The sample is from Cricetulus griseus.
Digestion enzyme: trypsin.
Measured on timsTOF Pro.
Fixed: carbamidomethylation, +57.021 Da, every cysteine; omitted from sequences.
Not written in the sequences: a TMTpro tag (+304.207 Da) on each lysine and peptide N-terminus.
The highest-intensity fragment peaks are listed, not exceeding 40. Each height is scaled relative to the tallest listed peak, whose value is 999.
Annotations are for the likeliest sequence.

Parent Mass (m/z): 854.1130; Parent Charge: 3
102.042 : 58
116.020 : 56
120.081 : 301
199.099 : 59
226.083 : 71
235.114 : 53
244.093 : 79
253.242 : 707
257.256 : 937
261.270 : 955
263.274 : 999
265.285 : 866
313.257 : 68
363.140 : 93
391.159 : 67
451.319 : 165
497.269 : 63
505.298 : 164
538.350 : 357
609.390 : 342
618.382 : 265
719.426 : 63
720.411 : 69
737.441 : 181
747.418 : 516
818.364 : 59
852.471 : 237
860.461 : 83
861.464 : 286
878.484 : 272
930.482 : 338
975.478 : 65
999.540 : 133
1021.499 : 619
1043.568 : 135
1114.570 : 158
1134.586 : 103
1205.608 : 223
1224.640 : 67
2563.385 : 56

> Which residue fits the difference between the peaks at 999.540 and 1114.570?
Taking the difference yields 115.030, in agreement with aspartate (D), residue mass 115.027.

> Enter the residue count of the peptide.
Residues: 17.

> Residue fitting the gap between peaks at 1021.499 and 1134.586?
The two peaks differ by 113.087; this matches leucine or isoleucine (L/I), residue mass 113.084.

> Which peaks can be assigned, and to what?
  120.081 Imm-F
  226.083 int EN-H2O
  244.093 int EN
  391.159 int QDF
  451.319 y1
  505.298 b2
  538.350 y2
  609.390 y3
  618.382 b3
  719.426 y4-H2O
  720.411 y4-NH3
  737.441 y4
  747.418 b4
  852.471 y5
  861.464 b5
  999.540 y6
  1021.499 b6
  1114.570 y7
  1134.586 b7
  1205.608 b8

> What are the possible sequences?
- EALENCIAIQDFDQASK (prob. 99%)